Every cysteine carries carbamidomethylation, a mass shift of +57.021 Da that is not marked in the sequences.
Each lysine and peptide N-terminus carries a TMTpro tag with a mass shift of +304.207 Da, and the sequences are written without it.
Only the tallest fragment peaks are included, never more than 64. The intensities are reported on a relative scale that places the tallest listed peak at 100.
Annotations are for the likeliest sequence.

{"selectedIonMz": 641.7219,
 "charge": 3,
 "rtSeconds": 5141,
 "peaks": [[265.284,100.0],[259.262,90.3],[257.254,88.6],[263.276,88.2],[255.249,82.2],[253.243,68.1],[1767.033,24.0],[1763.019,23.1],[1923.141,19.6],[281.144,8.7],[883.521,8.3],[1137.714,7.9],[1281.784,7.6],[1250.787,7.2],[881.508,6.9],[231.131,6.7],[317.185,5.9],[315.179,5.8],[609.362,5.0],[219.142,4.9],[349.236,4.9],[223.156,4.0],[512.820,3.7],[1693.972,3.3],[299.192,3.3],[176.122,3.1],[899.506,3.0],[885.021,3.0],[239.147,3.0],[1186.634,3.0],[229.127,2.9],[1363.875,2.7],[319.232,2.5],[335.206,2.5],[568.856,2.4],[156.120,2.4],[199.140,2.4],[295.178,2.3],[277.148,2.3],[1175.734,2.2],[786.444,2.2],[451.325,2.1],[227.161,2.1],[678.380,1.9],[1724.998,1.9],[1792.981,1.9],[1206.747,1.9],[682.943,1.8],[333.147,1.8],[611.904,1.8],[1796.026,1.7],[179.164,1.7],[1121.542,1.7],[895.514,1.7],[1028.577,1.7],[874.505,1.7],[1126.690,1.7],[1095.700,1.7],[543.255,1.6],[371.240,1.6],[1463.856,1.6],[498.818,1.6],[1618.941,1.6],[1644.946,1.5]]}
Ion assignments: 786.44 y6, 1028.58 y8 +EL, 1186.63 y10 +GT, 512.82 b4++, 1137.71 b5 +L, 1250.79 b6 +L, 1363.88 b7 +L, 543.26 y4-NH3, 881.51 y7-H2O, 1923.14 prec
ID: KGTELLLQQER
Confidence in the match: probable, 90%
Chemical formula: C72[13C]14H149N19[15N]4O25
Monoisotopic mass: 1922.1446 Da
Explained intensity: 7%
Bonds covered: 6 of 10

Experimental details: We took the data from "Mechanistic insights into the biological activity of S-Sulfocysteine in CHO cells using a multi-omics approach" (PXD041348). This sample is of Cricetulus griseus origin. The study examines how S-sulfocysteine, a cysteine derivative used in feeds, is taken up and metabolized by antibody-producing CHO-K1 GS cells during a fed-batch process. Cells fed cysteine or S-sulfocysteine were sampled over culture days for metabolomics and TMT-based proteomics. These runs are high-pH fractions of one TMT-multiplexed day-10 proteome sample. Conditions of this sample: run type: fraction series; strain: CHO-K1 GS; material: cells; extract: tryptic peptides, high pH reversed-phase fraction; fraction: fraction 3. Protease for the digest: trypsin. Measurements were performed with timsTOF Pro as the instrument.